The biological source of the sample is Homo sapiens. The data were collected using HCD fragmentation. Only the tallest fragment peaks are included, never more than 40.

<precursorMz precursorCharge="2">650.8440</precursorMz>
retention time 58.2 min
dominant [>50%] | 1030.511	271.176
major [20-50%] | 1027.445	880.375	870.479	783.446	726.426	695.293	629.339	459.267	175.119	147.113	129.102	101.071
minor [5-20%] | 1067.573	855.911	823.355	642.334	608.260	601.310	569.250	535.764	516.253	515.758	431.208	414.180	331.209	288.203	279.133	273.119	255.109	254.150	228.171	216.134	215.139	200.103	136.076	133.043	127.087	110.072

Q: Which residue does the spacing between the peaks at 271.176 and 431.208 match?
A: Observed difference: 160.032. Matching residue: cysteine (C) with carbamidomethylation. Residue mass: 160.031.

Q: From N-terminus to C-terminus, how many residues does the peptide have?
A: 13 amino acid residues.

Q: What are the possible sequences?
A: [Carbamyl]-VKC[Carbamidomethyl]SGPGLGAGVR (probable, 95%)

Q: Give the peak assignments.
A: 1030.511 [y11]; 271.176 [b2]; 870.479 [y10]; 726.426 [y8]; 783.446 [y9]; 175.119 [y1]; 459.267 [y5]; 515.758 [y11++]; 254.150 [b2-NH3]; 642.334 [precursor-NH3++]; 431.208 [b3]; 133.043 [Imm-C(cam)]; 414.180 [b3-NH3]; 331.209 [y3]

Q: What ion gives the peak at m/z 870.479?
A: The identity of the m/z 870.479 peak is y10: the last 10 residues (SGPGLGAGVR), charge 1+.